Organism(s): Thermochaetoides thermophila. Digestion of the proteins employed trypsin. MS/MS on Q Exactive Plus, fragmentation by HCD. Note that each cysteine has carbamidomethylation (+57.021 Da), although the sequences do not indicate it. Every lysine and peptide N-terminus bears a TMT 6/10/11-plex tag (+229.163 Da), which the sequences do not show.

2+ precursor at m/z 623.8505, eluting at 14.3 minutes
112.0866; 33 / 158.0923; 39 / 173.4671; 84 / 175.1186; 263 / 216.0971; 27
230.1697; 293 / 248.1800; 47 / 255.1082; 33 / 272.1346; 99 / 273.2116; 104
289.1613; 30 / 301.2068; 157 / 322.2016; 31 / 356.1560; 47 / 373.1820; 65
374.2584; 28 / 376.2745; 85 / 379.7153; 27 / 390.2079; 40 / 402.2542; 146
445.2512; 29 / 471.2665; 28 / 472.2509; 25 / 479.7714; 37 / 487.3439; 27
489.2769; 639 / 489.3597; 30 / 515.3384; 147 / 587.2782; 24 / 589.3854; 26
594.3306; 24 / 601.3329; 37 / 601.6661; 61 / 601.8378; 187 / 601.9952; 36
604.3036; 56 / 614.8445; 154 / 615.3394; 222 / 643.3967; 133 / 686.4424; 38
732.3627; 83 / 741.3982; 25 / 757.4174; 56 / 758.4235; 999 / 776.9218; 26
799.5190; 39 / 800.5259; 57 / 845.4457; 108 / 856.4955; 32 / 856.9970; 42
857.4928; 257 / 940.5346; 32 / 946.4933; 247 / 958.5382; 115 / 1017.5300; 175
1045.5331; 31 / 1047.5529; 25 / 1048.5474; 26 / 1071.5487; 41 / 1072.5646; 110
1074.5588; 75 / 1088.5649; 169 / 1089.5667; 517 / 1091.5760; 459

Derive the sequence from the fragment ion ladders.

Precursor (2+) at m/z 623.8505: neutral mass 1245.686 Da.

For the y series, read from the C-terminus and start from water plus a proton (19.018):
y1 175.1186: +156.1008 = R
y2 289.1613: +114.0427 = N
y3 390.2079: +101.0466 = T
y4 489.2769: +99.0690 = V
y5 604.3036: +115.0267 = D
y6 732.3627: +128.0591 = Q
y7 845.4457: +113.0830 = L/I
y8 946.4933: +101.0476 = T
Beyond the last y ion, up to the whole peptide (MH+): 300.20 = A with the terminal +229.16

Start at 1.007 (a proton) and follow the b series from the N-terminus:
b1 301.2068: +300.1995 = A with the terminal +229.16
b2 402.2542: +101.0474 = T
b3 515.3384: +113.0842 = L/I
b4 643.3967: +128.0583 = Q
b5 758.4235: +115.0268 = D
b6 857.4928: +99.0693 = V
b7 958.5382: +101.0454 = T
Delta (MH+ - H2O - last b): 270.14 = a mass that would fit N + R

With a calculated mass of 1245.688 Da, ATLQDVTNR is the matched peptide. The ladders do not distinguish L from I.

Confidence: 0.99
Marked peaks: imm. R-NH3 at 112.09, y1-NH3 at 158.09, y1 at 175.12, internal TN at 216.10, tag ion at 230.17, y2-NH3 at 272.13, a1 at 273.21, y2 at 289.16, b1 at 301.21, y3-NH3 at 373.18, a2 at 374.26, y3 at 390.21, b2 at 402.25, y4-H2O at 471.27, y4-NH3 at 472.25, a3 at 487.34, y4 at 489.28, b3 at 515.34, y5-NH3 at 587.28, y5 at 604.30, prec-H2O 2+ at 614.84, prec-NH3 2+ at 615.34, b4 at 643.40, y6 at 732.36, b5-NH3 at 741.40, b5 at 758.42, y7 at 845.45, b6 at 857.49, b7-H2O at 940.53, y8 at 946.49, b7 at 958.54